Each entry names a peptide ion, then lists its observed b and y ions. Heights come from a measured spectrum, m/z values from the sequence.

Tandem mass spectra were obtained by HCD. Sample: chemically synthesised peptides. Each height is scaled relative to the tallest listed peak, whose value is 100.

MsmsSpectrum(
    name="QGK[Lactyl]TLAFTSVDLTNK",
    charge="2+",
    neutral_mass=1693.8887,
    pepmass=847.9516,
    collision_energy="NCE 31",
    mzs=[386.203,1095.568,147.113,1024.531,1208.652,1309.700,261.156,475.287,776.415,186.087,362.203,755.412,783.922,1006.520,717.877,877.463,667.354,919.488,600.335,1509.816,590.314],
    intensities=[100,93,82,80,75,71,48,45,36,30,28,19,15,15,12,10,10,10,8,7,5],
    annotation=["b(3)","y(10)","y(1)","y(9)","y(11)","y(12)","y(2)","y(4)","y(7)","b(2)","y(3)","y(13) 2+","y(14) 2+","b(9)","b(13) 2+","y(8)","b(12) 2+","b(8)","b(5)","y(13)","y(5)"]
)

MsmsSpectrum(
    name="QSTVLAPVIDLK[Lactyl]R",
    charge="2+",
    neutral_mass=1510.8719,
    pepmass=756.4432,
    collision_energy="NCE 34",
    mzs=[912.551,983.588,1096.672,175.119,488.319,216.098,1195.741,1296.789,716.430,317.146,603.346,416.214,456.779,815.499,1383.821,600.335,375.235],
    intensities=[100,54,42,18,13,11,9,9,5,5,5,4,2,2,2,1,1],
    annotation=["y(7)","y(8)","y(9)","y(1)","y(3)","b(2)","y(10)","y(11)","y(5)","b(3)","y(4)","b(4)","y(7) 2+","y(6)","y(12)","b(6)","y(2)"]
)

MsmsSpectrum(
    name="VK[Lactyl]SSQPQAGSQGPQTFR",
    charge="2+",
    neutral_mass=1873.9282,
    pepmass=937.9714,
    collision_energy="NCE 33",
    mzs=[1273.628,300.192,977.480,1575.751,1048.517,387.224,705.368,920.458,1488.719,637.318,175.119,1176.576,648.346,423.235,833.426,602.314,1401.687,322.187,474.256,898.463],
    intensities=[100,33,21,18,17,14,13,9,9,8,7,6,5,5,4,4,4,4,2,1],
    annotation=["y(12)","b(2)","y(9)","y(15)","y(10)","b(3)","y(6)","y(8)","y(14)","y(12) 2+","y(1)","y(11)","y(5)","y(3)","y(7)","b(5)","y(13)","y(2)","b(4)","b(8)"]
)